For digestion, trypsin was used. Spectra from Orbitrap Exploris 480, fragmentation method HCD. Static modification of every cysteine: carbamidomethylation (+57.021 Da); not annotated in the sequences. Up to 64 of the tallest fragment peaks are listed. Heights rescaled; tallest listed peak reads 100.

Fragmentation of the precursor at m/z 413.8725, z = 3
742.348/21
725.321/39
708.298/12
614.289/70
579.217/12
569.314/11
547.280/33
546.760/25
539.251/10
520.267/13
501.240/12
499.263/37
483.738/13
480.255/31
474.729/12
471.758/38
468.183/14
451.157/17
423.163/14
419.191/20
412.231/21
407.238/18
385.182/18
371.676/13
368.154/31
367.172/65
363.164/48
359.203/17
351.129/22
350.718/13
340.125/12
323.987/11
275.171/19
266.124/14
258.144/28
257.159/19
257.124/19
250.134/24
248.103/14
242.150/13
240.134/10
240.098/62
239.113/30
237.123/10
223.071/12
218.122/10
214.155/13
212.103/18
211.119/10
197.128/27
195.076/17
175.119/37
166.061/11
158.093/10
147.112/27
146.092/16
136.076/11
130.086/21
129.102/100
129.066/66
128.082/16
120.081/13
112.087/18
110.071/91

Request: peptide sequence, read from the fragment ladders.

In neutral form, the 3+ precursor at m/z 413.8725 has a mass of 1238.596 Da.

The y ions, taken from the C-terminus, build up from water plus a proton (19.018):
y1 147.112: +128.094 = K
y2 275.171: +128.059 = Q
y3 412.231: +137.060 = H
y4 499.263: +87.032 = S
y5 614.289: +115.026 = D
y6 742.348: +128.059 = Q
Remainder from the last y ion to MH+: 497.25 = an open gap

Reading the b ions from the N-terminus, with a proton (1.007) as the start:
b2 257.124: +256.117 = tentatively Q + Q
b3 385.182: +128.058 = Q

Across the two ladders, b 385.182 to the complement of y 742.348: 113.08 = L/I

These singly charged ions give only part of the sequence: {256.117}QLQDSHQK. L = Leu or Ile.

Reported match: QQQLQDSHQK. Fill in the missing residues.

256.117 Da is QQ, whose residues add up to 256.117.
Its calculated mass is 1238.600 Da, and the precursor gives 1238.596.

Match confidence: 99%
Annotated peaks: 147.112 y(1) | 275.171 y(2) | 412.231 y(3) | 499.263 y(4) | 250.134 y(4)(2+) | 614.289 y(5) | 742.348 y(6) | 371.676 y(6)(2+) | 257.124 b(2) | 385.182 b(3) | 129.102 y(1)-H2O | 130.086 y(1)-NH3 | 257.159 y(2)-H2O | 258.144 y(2)-NH3 | 725.321 y(6)-NH3 | 363.164 y(6)-NH3(2+) | 483.738 y(8)-NH3(2+) | 547.280 y(9)-H2O(2+) | 239.113 b(2)-H2O | 240.098 b(2)-NH3 | 367.172 b(3)-H2O | 368.154 b(3)-NH3 | 480.255 b(4)-H2O | 214.155 int. QL-CO | 242.150 int. QL | 266.124 int. HQ | 340.125 int. DSH | 468.183 int. QDSH | 110.071 immonium H